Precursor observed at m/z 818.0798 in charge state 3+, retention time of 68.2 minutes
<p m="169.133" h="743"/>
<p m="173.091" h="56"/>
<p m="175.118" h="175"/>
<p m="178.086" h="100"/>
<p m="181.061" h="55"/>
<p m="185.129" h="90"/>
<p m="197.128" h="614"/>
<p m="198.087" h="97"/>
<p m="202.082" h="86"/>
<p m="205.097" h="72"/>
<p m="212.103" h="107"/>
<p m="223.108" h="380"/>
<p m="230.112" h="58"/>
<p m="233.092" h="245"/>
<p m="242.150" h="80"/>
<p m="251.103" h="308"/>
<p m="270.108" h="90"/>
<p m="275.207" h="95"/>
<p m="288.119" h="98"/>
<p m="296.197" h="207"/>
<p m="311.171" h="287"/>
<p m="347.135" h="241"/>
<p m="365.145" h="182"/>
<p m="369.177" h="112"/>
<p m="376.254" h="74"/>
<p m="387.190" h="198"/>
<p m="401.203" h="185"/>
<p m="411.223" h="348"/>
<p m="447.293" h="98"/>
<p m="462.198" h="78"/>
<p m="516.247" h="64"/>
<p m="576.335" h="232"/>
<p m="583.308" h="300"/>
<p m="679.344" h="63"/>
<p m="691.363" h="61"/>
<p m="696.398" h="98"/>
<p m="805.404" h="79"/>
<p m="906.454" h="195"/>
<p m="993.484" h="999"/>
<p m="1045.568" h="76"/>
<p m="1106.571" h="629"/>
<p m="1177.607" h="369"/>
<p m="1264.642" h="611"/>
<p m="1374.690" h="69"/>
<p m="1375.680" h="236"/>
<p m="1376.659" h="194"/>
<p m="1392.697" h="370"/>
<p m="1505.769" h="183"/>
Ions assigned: y2+ +KK at 275.207, y3+ +T at 376.254, y4+ +A at 447.293, y5+ +E at 576.335, y6+ +D at 691.363, y7+ +N at 805.404, y8+ +T at 906.454, y9+ +S at 993.484, y10+ +I at 1106.571, y11+ +A at 1177.607, y12+ +S at 1264.642, y13+ +Q at 1392.697, y14+ +I at 1505.769, b2+ +YS at 251.103, b3+ +N at 365.145, b4+ +P at 462.198, y13-H2O+ at 1374.690, y13-NH3+ at 1375.680, b2-H2O+ at 233.092, b3-H2O+ at 347.135, a2+ at 223.108, internal PV-CO at 169.133, internal TA at 173.091, internal AI at 185.129, internal PV at 197.128, internal SN at 202.082, internal NP at 212.103, internal IQ at 242.150, internal DTA-H2O at 270.108, internal DTA at 288.119, internal PVV at 296.197, internal NPV at 311.171, internal VDTA at 387.190, internal DTAI at 401.203, internal PVVD at 411.223, internal PVVDTA at 583.308
Ranking:
1) YSNPVVDTAIQSAISTNDEATKK [very high, 99%]
Explained intensity: 89%; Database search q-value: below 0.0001; Observed mass: 2451.218 Da

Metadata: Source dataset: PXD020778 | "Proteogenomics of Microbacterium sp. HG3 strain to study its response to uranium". Sample from Microbacterium sp. Conditions of this sample: strain: HG3. Enzyme used for proteolysis: trypsin. Acquisition was done on Q Exactive HF.